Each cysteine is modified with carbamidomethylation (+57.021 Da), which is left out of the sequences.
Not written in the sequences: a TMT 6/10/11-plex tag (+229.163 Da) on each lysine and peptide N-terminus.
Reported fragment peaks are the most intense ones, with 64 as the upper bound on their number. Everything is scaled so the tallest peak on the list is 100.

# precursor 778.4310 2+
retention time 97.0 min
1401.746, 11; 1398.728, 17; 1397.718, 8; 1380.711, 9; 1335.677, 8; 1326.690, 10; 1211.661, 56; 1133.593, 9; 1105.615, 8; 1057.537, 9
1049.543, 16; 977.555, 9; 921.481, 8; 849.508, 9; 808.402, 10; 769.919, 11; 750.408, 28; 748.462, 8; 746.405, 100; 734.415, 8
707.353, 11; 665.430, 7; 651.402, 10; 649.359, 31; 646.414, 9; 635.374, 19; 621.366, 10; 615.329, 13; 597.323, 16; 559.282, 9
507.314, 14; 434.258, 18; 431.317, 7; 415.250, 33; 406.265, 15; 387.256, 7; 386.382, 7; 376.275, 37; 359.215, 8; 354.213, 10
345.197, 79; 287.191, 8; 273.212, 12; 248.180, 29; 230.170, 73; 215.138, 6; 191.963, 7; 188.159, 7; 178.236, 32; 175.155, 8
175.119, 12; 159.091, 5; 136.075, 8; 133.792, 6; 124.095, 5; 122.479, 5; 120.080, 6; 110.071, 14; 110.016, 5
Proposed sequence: N(+0.98)SFQTLQMK
Match confidence: high
Elemental formula: C63[13C]8H116N14[15N]2O20S; Precursor mass error: -0.5 ppm; Matched intensity: 38%; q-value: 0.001; Protein: Amine oxidase (AOC1, A0ABI7XRB1); Protein positions: 532-540; Taxon: Felis catus; Neutral mass: 1554.847 Da; Order not fixed by the main ion series: S2-F3
Peak assignments: 345.197 b1, 230.170 whole tag, 1211.661 y8, 376.275 y1, 635.374 y3, 1049.543 b7, 507.314 y2, 707.353 b4, 769.919 precursor-NH3^2, 808.402 b5, 849.508 y5, 977.555 y6, 748.462 y4, 921.481 b6, 120.080 Imm-F

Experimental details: Species: Felis catus. Experimental condition: material: kidney cortex. enzyme=trypsin. Spectra were acquired on Orbitrap Fusion Lumos.